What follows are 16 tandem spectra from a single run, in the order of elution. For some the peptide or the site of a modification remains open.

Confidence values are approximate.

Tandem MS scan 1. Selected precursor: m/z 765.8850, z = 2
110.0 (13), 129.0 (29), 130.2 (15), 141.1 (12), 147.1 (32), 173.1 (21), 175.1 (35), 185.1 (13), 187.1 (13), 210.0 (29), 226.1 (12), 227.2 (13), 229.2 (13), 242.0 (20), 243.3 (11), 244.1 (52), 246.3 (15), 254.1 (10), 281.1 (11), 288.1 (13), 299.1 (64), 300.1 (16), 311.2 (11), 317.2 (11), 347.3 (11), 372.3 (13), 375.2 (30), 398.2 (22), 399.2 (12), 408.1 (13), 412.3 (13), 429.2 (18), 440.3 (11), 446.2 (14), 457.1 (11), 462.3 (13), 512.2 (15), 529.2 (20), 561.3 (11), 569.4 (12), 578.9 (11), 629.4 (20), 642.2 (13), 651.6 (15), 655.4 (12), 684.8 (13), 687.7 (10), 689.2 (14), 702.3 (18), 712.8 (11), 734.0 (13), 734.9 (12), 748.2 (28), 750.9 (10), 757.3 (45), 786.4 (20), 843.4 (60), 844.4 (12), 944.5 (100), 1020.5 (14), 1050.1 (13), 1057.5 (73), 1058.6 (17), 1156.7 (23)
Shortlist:
#1 GEGMVLTGPK(+57.02)EAER - 40%
#2 GEGMVLTGPKEAE(+57.02)R - 20%
#3 GEGMVLTGPKE(+57.02)AER - 15%
These differ only in where the modification sits.
Neutral mass: 1529.755 Da
Annotation for the leading candidate: y1+ +R at 175.1; y6+ at 786.4; y7+ +G at 843.4; y8+ +T at 944.5; y9+ +L at 1057.5; y9++ at 529.2; y10+ +V at 1156.7; b2+ +GE at 187.1; b3+ +G at 244.1; b3-H2O+ at 226.1; a5+ at 446.2; y3+ or b4+ at 375.2; y10++ or b11++ at 578.9; precursor-H2O++ at 757.3; y7+ isotope at 844.4; y9+ isotope at 1058.6

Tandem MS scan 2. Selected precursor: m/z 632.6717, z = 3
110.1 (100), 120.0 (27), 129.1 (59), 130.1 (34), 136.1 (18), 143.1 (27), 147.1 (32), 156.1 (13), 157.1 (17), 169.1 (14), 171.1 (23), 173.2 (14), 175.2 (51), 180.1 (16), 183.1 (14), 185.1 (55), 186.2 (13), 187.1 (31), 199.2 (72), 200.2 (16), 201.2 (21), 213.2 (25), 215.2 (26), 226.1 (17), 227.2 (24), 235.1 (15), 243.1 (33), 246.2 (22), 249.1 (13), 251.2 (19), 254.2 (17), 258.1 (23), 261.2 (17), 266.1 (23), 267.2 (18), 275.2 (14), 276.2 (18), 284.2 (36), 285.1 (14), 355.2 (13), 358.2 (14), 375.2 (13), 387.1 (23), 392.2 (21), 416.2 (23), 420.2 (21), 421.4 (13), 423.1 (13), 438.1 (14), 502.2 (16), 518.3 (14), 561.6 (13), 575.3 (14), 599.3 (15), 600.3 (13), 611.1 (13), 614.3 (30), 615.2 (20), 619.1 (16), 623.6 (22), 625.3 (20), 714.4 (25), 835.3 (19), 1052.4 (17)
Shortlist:
#1 LLGPQHPGMHITESIHK with an M+1 precursor - 99%
Neutral mass: 1894.993 Da (M+1 peak)
Annotation: y1+ +K at 147.1; y4++ +SIH at 243.1; y6+ +TE at 714.4; y11++ at 625.3; b2+ +LL at 227.2; y1-H2O+ at 129.1; a2+ at 199.2; y2+ or b3+ at 284.2; imm(H) at 110.1

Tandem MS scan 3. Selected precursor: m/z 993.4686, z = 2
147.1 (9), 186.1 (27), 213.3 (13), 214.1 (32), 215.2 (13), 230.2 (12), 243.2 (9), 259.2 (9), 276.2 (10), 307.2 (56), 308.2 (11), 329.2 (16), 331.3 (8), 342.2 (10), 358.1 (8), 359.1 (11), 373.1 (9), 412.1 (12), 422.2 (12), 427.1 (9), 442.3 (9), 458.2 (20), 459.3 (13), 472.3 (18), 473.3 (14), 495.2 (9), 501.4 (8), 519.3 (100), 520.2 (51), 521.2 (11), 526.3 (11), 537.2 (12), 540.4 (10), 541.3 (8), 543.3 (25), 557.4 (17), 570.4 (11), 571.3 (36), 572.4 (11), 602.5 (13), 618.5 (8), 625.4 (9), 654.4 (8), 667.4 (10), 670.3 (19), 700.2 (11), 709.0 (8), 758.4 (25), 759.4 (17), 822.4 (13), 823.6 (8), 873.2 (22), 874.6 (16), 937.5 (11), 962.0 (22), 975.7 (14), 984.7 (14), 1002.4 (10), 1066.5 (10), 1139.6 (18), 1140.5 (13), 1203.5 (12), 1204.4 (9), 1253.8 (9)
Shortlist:
#1 IEDNVVIHEN(+0.98)GVENM(+15.99)TR - 95%
Neutral mass: 1984.923 Da
Annotation: y2+ +TR at 276.2; y4+ +NM(+15.99) at 537.2; y7+ +GVE at 822.4; y8+ +N(+0.98) at 937.5; y9+ +E at 1066.5; y10+ +H at 1203.5; b2+ +IE at 243.2; b3+ +D at 358.1; b4+ +N at 472.3; b5+ +V at 571.3; b6+ +V at 670.3; y2-NH3+ at 259.2; y4-H2O+ at 519.3; a5+ at 543.3; y10++ or b11-H2O++ at 602.5; precursor-H2O++ at 984.7; b5+ isotope at 572.4; y7+ isotope at 823.6; y10+ isotope at 1204.4

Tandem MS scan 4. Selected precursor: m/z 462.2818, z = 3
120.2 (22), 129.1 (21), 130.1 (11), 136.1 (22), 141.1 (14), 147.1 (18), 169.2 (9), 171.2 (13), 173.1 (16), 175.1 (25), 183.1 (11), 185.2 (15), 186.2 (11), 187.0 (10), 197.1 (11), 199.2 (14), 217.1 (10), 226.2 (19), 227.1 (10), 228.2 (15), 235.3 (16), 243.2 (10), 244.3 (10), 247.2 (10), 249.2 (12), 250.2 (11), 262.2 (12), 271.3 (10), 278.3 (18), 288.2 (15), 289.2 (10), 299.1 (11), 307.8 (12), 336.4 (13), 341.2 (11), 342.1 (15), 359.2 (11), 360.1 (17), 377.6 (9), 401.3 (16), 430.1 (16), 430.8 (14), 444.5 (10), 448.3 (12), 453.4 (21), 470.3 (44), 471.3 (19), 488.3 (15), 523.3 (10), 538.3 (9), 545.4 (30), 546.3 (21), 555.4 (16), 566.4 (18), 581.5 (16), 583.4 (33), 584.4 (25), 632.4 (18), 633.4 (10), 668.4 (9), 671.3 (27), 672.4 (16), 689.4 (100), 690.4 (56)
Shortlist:
#1 GK(+57.02)VQLLGSGSILR - 70%
Neutral mass: 1383.824 Da
Annotation: y1+ +R at 175.1; y2+ +L at 288.2; y3+ +I at 401.3; y4+ +S at 488.3; y5+ +G at 545.4; y6+ +S at 632.4; y7+ +G at 689.4; b2+ +GK(+57.02) at 243.2; b4+ +VQ at 470.3; b5+ +L at 583.4; b5-NH3+ at 566.4; y7+ isotope at 690.4

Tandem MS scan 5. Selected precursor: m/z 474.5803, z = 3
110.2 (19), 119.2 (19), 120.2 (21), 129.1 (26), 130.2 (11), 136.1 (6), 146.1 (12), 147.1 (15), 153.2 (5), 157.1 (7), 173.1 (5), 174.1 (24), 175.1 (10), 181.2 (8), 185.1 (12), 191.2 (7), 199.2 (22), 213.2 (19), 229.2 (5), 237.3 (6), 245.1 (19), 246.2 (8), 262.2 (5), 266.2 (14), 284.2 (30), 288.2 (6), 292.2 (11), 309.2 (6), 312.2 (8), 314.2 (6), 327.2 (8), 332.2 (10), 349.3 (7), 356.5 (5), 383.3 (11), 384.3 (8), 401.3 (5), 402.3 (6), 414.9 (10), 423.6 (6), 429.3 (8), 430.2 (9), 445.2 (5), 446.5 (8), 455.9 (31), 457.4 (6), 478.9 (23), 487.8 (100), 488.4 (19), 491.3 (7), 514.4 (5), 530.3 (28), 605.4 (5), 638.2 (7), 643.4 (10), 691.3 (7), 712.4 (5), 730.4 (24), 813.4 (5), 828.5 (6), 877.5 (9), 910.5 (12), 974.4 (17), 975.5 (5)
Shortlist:
#1 TW(+3.99)GVPM(+15.99)SLFVHK - 85%
Neutral mass: 1420.719 Da
Annotation: y1+ +K at 147.1; y2+ +H at 284.2; y3+ +V at 383.3; y4+ +F at 530.3; y5+ +L at 643.4; y6+ +S at 730.4; y7+ +M(+15.99) at 877.5; y8+ +P at 974.4; y8++ at 487.8; b2+ +TW(+3.99) at 292.2; b3+ +G at 349.3; b11++ at 638.2; y1-H2O+ at 129.1; y2-H2O+ at 266.2; y8-H2O++ at 478.9; b4-H2O+ or y7-H2O++ at 430.2; imm(H) at 110.2; imm(F) at 120.2; y8+ isotope at 975.5

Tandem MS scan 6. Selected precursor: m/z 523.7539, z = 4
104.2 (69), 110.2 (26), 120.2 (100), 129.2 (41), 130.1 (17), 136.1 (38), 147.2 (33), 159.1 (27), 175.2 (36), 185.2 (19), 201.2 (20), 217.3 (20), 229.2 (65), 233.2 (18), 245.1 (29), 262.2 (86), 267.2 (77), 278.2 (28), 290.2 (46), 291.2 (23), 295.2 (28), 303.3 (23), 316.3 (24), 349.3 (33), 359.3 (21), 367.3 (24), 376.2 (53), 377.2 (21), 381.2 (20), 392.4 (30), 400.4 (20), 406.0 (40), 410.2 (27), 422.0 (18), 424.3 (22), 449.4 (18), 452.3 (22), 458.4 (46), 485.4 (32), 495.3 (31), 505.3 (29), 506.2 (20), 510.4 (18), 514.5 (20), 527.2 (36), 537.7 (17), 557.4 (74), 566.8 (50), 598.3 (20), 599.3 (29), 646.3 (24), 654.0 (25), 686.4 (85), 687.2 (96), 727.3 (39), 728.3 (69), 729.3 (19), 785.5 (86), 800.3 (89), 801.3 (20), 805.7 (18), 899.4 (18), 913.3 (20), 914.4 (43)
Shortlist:
#1 MYSVHGIKDFIIC(+57.02)C(+57.02)GYK with an M+1 precursor - 99%
Neutral mass: 2090.986 Da (M+1 peak)
Annotation: y1+ +K at 147.2; y3+ +GY at 367.3; y4+ +C(+57.02) at 527.2; y5+ +C(+57.02) at 687.2; y6+ +I at 800.3; y7+ +I at 913.3; b2+ +MY at 295.2; b11++ at 646.3; a2+ at 267.2; y15++ or b8-NH3+ at 899.4; imm(M) at 104.2; imm(H) at 110.2; imm(F) at 120.2; imm(Y) at 136.1; y6+ isotope at 801.3

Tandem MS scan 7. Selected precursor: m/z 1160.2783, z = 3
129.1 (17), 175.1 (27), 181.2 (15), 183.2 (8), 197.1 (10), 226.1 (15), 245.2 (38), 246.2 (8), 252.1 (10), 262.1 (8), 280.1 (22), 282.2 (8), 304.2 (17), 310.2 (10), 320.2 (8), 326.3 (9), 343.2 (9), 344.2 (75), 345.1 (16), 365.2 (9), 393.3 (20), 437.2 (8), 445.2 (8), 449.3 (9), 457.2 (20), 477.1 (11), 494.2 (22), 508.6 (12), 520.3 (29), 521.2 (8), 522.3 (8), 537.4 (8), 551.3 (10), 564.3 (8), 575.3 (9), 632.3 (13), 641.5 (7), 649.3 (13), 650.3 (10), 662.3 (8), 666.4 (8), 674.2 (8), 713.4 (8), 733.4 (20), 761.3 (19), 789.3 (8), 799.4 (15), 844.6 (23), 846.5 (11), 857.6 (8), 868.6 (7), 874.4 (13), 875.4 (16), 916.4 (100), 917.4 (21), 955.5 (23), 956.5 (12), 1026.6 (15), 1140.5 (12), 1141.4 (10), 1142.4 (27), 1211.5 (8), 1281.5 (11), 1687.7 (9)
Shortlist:
#1 M(+15.99)PVITTASVPQGPNGPLIPEIHANAPHAQYIAR with an M+2 precursor - 80%
#2 M(+15.99)PVITTASVPQGPN(+0.98)GPLIPEIHANAPHAQYIAR with an M+1 precursor - 10%
Deamidation and a 13C precursor both add about 1 Da.
Neutral mass: 3477.813 Da (M+2 peak)
Annotation for the leading candidate: y1+ +R at 175.1; y4+ +YIA at 522.3; y4++ at 262.1; y5+ +Q at 650.3; y8+ +PHA at 955.5; y9+ +A at 1026.6; y11+ +AN at 1211.5; y15+ at 1687.7; y15++ at 844.6; y24++ at 1281.5; b2+ +M(+15.99)P at 245.2; b3+ +V at 344.2; b4+ +I at 457.2; b9+ at 916.4; y5-H2O+ at 632.3; b6-H2O+ at 641.5; b8-H2O+ at 799.4; y10+ or y21++ at 1140.5; b9+ isotope at 917.4; y8+ isotope at 956.5

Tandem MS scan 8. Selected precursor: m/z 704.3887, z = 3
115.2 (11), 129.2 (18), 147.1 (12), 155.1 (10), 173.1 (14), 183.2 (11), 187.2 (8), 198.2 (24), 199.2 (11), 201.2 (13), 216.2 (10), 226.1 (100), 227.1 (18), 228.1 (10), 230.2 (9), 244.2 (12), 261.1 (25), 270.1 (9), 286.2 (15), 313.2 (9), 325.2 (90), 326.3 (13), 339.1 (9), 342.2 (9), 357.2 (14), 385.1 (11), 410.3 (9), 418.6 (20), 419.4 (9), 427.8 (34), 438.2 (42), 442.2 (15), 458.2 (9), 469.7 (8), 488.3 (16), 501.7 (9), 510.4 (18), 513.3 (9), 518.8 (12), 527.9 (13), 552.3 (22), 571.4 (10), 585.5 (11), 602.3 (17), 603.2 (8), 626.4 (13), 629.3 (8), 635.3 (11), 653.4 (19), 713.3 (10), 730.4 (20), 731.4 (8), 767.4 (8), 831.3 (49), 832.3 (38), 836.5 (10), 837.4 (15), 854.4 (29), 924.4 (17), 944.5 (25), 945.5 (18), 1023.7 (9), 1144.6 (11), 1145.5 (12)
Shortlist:
#1 (+26.02)-AQVINTNSLSLLTQNNLNK - 90%
Neutral mass: 2110.144 Da
Annotation: y1+ +K at 147.1; y2+ +N at 261.1; y4+ +NL at 488.3; y5+ +N at 602.3; y6+ +Q at 730.4; y7+ +T at 831.3; y8+ +L at 944.5; y10+ +SL at 1144.6; y11++ +L at 629.3; b2+ +(+26.02)-AQ at 226.1; b3+ +V at 325.2; b4+ +I at 438.2; b5+ +N at 552.3; b6+ +T at 653.4; b7+ +N at 767.4; b8+ +S at 854.4; b8++ at 427.8; b10++ +LS at 527.9; y3-NH3+ at 357.2; y6-NH3+ at 713.3; b10-H2O++ at 518.8; a2+ at 198.2; a4+ at 410.3; y15++ or b8-NH3+ at 837.4; y5+ isotope at 603.2; y6+ isotope at 731.4; y8+ isotope at 945.5

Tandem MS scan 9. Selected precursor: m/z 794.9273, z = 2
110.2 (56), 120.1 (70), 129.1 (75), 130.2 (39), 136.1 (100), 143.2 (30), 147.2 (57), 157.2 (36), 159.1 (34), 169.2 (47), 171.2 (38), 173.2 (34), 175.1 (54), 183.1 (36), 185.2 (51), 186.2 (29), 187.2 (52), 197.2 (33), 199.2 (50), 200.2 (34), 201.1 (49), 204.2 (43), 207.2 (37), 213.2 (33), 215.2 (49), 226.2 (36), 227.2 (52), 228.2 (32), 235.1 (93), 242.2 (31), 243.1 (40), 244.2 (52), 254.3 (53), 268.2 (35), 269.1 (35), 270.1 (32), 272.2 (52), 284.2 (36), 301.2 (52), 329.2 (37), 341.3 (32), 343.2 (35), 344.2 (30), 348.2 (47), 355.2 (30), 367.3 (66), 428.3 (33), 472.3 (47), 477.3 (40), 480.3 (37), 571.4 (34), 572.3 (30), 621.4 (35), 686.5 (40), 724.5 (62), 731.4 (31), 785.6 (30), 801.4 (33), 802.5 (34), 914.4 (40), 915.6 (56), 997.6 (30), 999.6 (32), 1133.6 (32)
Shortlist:
#1 M(+31.99)ALELFKPFIYGK - 90%
Neutral mass: 1587.840 Da
Annotation: y1+ +K at 147.2; y2+ +G at 204.2; y3+ +Y at 367.3; y4+ +I at 480.3; y6+ +PF at 724.5; y8+ +FK at 999.6; y10++ +EL at 621.4; b2+ +M(+31.99)A at 235.1; b3+ +L at 348.2; b4+ +E at 477.3; y1-H2O+ at 129.1; a2+ at 207.2; precursor-H2O++ at 785.6; imm(F) at 120.1

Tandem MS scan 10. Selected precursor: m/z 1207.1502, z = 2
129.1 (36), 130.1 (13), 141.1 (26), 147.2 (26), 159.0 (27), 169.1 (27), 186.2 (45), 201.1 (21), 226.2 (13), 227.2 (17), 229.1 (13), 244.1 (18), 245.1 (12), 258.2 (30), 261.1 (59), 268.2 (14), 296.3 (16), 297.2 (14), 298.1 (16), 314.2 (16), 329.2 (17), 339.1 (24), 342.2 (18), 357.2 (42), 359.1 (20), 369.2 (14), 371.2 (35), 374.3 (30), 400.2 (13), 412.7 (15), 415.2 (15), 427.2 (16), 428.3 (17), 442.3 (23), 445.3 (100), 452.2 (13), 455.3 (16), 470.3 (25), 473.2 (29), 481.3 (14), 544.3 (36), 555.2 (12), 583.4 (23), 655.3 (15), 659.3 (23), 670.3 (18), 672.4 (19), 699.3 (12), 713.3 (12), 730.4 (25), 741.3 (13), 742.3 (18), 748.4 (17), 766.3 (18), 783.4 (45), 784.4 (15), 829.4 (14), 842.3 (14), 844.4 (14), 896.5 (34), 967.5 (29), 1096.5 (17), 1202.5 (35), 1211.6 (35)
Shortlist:
#1 ISLGVK(+57.02)QLAEDPFNNWVALNK - 75%
Neutral mass: 2412.286 Da
Annotation: y1+ +K at 147.2; y2+ +N at 261.1; y3+ +L at 374.3; y4+ +A at 445.3; y5+ +V at 544.3; y6+ +W at 730.4; y7+ +N at 844.4; y10+ +PFN at 1202.5; y11++ +D at 659.3; b2+ +IS at 201.1; b3+ +L at 314.2; b4+ +G at 371.2; b5+ +V at 470.3; b6+ +K(+57.02) at 655.3; b7+ +Q at 783.4; b8+ +L at 896.5; b9+ +A at 967.5; b10+ +E at 1096.5; b11+ +D at 1211.6; y1-H2O+ at 129.1; y2-NH3+ at 244.1; y4-H2O+ at 427.2; y6-NH3+ at 713.3; b5-H2O+ at 452.2; b7-NH3+ at 766.3; a5+ at 442.3; imm(W) at 159.0; b7+ isotope at 784.4

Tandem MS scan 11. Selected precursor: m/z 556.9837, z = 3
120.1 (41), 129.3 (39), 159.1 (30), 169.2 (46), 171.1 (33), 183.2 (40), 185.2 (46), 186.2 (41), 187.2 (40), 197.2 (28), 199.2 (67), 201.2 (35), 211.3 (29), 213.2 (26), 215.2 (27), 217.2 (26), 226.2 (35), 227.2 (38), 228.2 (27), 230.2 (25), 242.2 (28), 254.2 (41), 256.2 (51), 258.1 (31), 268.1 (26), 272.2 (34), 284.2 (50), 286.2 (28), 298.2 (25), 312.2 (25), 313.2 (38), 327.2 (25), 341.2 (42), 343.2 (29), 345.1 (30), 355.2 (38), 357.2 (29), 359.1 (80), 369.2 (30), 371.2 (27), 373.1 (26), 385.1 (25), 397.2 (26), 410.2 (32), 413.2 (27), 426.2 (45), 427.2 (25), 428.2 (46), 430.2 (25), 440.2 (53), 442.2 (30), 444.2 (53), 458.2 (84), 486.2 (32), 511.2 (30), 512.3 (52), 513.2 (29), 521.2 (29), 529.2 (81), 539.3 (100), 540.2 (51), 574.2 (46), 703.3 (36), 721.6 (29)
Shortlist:
#1 LGTVSKVPFFASKMR with an M+1 precursor - 65%
Neutral mass: 1667.929 Da (M+1 peak)
Annotation: y4+ at 521.2; y7++ +FFA at 444.2; b2+ +LG at 171.1; b3+ +T at 272.2; b4+ +V at 371.2; b5+ +S at 458.2; b10++ at 539.3; b11++ +A at 574.2; b7++ or a4+ at 343.2; imm(F) at 120.1

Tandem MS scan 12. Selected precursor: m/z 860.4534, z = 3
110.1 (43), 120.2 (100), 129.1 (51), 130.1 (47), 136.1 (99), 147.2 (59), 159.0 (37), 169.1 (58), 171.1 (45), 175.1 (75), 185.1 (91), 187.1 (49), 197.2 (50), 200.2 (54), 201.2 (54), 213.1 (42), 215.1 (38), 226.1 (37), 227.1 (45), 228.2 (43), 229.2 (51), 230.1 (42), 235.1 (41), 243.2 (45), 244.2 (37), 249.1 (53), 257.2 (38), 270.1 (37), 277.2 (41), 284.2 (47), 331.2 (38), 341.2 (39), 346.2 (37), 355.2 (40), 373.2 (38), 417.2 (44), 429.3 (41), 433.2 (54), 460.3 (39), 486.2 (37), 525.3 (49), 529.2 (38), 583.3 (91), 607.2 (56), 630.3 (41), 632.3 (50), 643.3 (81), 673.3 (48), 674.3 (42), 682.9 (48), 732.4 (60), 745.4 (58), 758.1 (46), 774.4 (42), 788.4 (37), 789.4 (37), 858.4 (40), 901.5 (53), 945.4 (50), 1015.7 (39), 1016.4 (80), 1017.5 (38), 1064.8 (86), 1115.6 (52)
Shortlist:
#1 RIYSSPPC(+57.02)FGAQVVATVLGDEALK with an M+1 precursor - 99%
Neutral mass: 2578.338 Da (M+1 peak)
Annotation: y1+ +K at 147.2; y3+ +AL at 331.2; y4+ +E at 460.3; y6+ +GD at 632.3; y7+ +L at 745.4; y9+ +TV at 945.4; y10+ +A at 1016.4; y11+ +V at 1115.6; b2+ +RI at 270.1; b3+ +Y at 433.2; b5+ +SS at 607.2; b10++ at 583.3; b12++ +AQ at 682.9; b13++ +V at 732.4; a1+ or y1-H2O+ at 129.1; imm(Y) at 136.1; y10+ isotope at 1017.5

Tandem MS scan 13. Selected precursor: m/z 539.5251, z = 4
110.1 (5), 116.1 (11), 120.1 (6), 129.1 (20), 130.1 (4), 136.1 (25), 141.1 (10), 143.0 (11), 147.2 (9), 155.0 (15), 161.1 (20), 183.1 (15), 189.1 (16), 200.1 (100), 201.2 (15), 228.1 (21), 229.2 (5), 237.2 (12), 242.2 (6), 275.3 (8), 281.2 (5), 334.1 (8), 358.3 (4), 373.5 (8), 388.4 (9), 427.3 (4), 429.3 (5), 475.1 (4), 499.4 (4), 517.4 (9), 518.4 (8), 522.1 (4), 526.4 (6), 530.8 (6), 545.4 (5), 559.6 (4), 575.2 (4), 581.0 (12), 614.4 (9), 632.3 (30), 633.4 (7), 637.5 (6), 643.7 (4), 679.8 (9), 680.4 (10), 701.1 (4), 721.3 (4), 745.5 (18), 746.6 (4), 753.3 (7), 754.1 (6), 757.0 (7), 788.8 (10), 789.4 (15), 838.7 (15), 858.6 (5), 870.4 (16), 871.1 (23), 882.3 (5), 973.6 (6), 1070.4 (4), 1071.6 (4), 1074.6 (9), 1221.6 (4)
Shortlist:
#1 NISTYAM(+15.99)HFTN(+0.98)LLDELKK - 98%
Neutral mass: 2154.071 Da
Annotation: y1+ +K at 147.2; y2+ +K at 275.3; y3+ +L at 388.4; y4+ +E at 517.4; y6+ +LD at 745.5; y6++ at 373.5; y7+ +L at 858.6; y8+ +N(+0.98) at 973.6; y9+ +T at 1074.6; y10+ +F at 1221.6; y11++ +H at 679.8; y13++ +AM(+15.99) at 788.8; y14++ +Y at 870.4; y14+++ at 581.0; b2+ +NI at 228.1; y1-H2O+ at 129.1; a2+ at 200.1; y5-H2O+ or y15+++ at 614.4; y5+ or b6-H2O+ at 632.3; imm(H) at 110.1; imm(F) at 120.1; imm(Y) at 136.1; y6+ isotope at 746.6

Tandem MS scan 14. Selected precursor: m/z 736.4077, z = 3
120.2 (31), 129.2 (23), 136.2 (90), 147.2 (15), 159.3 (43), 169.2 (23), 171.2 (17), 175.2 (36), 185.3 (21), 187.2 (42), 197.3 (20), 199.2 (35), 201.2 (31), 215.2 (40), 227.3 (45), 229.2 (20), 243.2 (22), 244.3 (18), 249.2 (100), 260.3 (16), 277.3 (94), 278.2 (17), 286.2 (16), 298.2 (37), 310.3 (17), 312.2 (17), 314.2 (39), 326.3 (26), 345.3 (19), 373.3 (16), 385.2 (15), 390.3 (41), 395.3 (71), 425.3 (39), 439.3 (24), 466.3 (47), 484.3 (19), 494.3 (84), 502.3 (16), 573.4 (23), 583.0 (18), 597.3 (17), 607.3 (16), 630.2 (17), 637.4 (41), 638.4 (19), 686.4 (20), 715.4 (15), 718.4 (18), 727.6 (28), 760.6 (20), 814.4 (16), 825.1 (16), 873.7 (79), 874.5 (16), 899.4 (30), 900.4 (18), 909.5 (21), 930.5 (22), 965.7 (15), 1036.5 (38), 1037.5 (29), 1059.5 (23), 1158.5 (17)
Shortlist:
#1 YLLAPEVSALLHYVPDLHR with an M+1 precursor - 99%
Neutral mass: 2206.201 Da (M+1 peak)
Annotation: y1+ +R at 175.2; y2+ +H at 312.2; y3+ +L at 425.3; y5+ +PD at 637.4; y7+ +YV at 899.4; y8+ +H at 1036.5; y13++ at 760.6; y15++ +PE at 873.7; y15+++ at 583.0; y17++ +LA at 965.7; b2+ +YL at 277.3; b3+ +L at 390.3; a2+ at 249.2; y14++ or b15-H2O++ at 825.1; imm(Y) at 136.2; y5+ isotope at 638.4; y7+ isotope at 900.4; y8+ isotope at 1037.5

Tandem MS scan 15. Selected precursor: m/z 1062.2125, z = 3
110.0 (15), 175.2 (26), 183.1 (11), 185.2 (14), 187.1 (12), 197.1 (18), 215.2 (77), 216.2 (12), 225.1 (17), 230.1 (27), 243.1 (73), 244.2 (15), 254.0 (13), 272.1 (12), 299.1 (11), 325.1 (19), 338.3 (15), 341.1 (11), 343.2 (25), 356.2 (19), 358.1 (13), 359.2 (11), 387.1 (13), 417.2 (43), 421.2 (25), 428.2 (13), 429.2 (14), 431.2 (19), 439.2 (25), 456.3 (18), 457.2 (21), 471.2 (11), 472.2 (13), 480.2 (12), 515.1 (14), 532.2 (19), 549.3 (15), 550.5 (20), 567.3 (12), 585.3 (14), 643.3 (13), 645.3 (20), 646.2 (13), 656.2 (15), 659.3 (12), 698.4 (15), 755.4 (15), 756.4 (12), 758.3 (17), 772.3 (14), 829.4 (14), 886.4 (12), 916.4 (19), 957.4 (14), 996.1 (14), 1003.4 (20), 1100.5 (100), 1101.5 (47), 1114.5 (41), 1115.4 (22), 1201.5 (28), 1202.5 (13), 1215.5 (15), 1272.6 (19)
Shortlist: no confident match
Neutral mass: 3183.616 Da

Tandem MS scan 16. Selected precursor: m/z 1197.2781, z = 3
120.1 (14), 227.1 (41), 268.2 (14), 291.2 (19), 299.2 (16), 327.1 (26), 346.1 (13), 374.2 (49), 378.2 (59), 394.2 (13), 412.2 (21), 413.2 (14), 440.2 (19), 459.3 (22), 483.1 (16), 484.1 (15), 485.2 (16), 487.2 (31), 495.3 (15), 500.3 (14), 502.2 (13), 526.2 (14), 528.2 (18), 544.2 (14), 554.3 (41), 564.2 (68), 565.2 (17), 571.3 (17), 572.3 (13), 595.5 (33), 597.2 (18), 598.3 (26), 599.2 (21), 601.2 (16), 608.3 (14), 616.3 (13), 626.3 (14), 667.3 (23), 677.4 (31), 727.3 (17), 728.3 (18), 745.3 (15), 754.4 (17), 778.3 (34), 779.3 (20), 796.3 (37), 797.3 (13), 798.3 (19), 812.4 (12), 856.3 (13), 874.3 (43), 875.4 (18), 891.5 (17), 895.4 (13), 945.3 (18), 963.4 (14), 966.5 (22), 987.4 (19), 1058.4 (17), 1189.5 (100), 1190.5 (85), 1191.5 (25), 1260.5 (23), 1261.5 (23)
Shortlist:
#1 ASQN(+0.98)TIEAFGPLLPEFLGGSADLAPSNLTLWSGSK - 35%
#2 ASQ(+0.98)NTIEAFGPLLPEFLGGSADLAPSNLTLWSGSK - 25%
These differ only in where the modification sits.
Neutral mass: 3588.812 Da
Annotation for the leading candidate: y3+ +GSK at 291.2; y4+ +S at 378.2; y5+ +W at 564.2; y6+ +L at 677.4; y7+ +T at 778.3; y8+ +L at 891.5; y11+ +PSN at 1189.5; y11++ at 595.5; y12+ +A at 1260.5; b6+ at 616.3; b7+ +E at 745.3; b9+ +AF at 963.4; b5-H2O+ at 485.2; b6-H2O+ at 598.3; b7-H2O+ at 727.3; b7-NH3+ at 728.3; b8-H2O+ at 798.3; b9-H2O+ at 945.3; a4+ at 374.2; imm(F) at 120.1; y5+ isotope at 565.2; y7+ isotope at 779.3; y11+ isotope at 1190.5

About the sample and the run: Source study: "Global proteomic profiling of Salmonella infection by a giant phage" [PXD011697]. The sample was taken from Salmonella phage SPN3US. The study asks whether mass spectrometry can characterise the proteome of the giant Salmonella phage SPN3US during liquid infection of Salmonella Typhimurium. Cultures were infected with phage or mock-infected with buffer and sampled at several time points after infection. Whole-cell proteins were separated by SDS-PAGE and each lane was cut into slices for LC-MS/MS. Experimental condition: material: cells; medium: M9CA medium with glucose. Digested with trypsin. Measurements were performed with Orbitrap Fusion Lumos as the instrument. Expect fragment mass errors of up to 0.5 m/z.